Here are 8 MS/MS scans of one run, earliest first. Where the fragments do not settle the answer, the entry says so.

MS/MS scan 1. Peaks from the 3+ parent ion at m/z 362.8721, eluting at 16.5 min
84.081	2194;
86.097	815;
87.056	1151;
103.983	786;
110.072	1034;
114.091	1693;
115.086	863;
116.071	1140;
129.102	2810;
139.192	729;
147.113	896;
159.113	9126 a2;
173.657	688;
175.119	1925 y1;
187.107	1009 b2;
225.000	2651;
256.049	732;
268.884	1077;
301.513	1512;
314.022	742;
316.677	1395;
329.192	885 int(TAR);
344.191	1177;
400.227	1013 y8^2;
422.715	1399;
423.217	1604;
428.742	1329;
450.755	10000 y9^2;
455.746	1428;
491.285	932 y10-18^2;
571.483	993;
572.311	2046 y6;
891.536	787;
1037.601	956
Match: SVTARPTAAGR, 0.65

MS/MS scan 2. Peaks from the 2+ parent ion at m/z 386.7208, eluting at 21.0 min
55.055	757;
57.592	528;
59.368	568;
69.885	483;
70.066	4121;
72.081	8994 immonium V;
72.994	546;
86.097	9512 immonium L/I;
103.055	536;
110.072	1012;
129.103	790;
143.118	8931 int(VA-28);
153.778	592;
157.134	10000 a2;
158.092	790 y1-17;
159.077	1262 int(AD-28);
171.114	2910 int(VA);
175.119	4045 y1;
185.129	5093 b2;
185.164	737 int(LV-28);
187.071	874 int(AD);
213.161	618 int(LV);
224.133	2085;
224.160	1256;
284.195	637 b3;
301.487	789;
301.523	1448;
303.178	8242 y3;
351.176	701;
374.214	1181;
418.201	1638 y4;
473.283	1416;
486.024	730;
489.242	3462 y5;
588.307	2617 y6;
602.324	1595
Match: ALVADGAR, 0.85
Intensity explained: 77%

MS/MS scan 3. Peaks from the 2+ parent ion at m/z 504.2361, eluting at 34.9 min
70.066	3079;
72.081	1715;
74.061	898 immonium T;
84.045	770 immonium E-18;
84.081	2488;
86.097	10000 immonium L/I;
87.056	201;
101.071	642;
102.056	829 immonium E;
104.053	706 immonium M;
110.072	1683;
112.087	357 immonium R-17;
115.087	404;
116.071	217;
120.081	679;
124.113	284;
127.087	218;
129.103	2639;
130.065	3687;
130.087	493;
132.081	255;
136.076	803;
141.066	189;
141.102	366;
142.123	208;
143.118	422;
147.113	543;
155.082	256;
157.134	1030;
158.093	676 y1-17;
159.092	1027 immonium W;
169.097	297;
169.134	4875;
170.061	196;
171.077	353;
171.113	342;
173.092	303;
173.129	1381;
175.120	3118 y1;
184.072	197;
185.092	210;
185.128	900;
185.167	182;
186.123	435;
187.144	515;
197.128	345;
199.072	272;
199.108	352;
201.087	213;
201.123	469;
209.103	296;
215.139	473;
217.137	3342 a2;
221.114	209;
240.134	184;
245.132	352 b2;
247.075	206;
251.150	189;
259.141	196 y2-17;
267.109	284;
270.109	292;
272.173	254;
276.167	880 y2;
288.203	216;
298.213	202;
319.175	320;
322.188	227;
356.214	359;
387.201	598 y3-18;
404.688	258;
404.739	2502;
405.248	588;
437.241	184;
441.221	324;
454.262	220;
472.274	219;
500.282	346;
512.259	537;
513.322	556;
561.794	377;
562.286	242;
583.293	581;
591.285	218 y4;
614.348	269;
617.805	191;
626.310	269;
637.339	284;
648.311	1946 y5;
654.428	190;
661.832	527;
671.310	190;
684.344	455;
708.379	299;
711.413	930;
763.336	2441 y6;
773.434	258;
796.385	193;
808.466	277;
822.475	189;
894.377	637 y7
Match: IMDGWETR, 0.90
Intensity explained: 37%

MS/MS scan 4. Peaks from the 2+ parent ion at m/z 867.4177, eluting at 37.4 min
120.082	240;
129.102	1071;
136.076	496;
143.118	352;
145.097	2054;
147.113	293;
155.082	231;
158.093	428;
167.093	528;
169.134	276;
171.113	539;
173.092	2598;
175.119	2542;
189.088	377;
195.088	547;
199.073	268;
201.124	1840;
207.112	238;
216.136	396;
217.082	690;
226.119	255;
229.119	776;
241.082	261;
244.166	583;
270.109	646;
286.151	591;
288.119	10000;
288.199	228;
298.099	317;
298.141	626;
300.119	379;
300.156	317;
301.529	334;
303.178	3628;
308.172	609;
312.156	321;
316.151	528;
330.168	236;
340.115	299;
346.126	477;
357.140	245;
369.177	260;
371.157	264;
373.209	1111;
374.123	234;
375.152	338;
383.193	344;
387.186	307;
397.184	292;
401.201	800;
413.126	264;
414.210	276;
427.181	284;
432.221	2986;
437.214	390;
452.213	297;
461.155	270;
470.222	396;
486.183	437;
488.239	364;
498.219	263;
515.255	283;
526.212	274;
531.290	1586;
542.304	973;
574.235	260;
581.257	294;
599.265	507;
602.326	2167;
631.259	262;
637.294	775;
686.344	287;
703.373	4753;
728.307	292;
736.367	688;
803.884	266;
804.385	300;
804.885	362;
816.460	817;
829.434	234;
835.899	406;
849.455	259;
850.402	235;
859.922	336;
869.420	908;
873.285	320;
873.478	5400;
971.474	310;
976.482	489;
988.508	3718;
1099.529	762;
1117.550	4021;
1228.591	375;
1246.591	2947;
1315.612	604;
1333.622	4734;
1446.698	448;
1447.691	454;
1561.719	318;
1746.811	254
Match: unknown

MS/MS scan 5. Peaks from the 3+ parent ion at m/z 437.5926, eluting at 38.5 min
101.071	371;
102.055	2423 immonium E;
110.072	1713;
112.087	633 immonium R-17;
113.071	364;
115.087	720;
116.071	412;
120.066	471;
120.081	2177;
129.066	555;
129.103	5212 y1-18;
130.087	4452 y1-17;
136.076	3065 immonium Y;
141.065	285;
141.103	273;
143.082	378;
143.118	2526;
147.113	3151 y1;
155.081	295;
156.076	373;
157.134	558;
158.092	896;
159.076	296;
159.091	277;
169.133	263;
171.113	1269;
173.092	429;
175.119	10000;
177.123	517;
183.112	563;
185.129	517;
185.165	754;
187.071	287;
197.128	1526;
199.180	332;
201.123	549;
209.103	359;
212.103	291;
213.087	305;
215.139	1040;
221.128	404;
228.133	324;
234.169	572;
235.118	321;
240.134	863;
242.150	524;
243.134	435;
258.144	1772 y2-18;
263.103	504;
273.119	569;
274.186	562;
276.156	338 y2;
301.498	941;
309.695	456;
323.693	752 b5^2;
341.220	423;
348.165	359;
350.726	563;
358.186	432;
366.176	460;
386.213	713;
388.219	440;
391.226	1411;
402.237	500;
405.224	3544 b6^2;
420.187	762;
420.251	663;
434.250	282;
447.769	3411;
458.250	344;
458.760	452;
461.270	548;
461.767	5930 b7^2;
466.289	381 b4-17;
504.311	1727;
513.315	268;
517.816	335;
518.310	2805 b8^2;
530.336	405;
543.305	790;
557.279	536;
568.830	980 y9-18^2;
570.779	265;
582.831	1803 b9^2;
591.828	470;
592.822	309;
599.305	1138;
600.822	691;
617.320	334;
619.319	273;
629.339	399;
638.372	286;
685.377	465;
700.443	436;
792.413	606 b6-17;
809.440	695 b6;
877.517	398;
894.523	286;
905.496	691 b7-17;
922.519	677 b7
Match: RRGLYYLLEK, 0.80

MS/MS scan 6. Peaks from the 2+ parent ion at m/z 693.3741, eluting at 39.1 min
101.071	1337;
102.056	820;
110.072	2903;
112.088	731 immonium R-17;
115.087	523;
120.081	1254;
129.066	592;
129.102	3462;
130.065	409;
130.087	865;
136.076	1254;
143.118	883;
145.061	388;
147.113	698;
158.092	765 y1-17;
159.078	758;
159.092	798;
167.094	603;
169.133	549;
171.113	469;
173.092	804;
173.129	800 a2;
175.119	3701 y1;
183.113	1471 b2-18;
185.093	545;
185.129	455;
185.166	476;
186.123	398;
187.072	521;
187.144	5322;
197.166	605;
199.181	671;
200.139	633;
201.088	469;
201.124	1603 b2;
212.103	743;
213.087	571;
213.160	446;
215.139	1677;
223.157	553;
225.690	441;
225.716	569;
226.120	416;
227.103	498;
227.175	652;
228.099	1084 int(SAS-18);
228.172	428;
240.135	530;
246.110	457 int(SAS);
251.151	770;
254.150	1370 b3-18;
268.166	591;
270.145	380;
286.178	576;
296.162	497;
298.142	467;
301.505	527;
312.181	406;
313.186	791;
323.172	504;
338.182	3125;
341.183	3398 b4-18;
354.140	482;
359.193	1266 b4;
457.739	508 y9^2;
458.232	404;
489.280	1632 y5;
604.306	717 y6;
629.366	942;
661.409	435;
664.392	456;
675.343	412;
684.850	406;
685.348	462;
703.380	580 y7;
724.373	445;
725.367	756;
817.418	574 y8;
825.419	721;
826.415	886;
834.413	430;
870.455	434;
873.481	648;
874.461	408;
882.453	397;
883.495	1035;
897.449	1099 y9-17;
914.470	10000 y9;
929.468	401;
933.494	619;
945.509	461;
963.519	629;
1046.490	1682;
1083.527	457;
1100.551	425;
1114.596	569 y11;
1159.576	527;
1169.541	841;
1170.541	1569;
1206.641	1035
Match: LSASIPNVDAATAR, 0.99
Intensity explained: 33%

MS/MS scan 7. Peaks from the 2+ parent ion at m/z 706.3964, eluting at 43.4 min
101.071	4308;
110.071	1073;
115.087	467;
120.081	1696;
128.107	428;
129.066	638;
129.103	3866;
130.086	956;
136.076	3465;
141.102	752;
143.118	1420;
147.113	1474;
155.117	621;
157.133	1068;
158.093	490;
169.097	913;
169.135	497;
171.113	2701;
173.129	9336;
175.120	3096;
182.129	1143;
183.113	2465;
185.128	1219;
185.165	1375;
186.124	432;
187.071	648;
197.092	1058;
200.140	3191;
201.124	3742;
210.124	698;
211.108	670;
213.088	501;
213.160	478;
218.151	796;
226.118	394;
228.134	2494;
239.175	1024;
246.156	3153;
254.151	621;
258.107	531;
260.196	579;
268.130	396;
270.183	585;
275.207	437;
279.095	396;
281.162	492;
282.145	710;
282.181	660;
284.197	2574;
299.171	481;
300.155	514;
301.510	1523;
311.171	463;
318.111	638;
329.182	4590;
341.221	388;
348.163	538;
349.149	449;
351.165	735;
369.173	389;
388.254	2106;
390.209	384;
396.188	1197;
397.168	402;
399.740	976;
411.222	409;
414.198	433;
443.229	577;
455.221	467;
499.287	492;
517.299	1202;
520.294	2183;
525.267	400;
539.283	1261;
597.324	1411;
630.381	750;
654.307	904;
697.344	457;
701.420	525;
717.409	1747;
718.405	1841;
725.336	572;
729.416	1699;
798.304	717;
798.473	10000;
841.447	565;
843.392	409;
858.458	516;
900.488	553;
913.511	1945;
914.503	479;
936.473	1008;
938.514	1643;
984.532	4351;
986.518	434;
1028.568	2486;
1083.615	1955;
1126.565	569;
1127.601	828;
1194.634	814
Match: unidentified

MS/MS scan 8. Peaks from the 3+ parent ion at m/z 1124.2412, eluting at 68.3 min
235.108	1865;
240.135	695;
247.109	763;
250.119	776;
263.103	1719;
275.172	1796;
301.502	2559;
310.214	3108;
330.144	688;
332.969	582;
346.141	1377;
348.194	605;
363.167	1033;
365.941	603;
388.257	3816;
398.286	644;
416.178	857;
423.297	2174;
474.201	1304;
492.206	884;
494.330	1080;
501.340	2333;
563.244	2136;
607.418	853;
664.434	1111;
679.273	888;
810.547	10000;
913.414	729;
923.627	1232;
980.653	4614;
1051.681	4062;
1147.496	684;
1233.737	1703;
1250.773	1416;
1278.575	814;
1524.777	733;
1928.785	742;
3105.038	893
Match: not identified

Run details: The sample derives from Streptomyces peucetius subsp. caesius. Protein digestion was performed with trypsin. Recorded with HCD fragmentation (instrument: Q Exactive HF).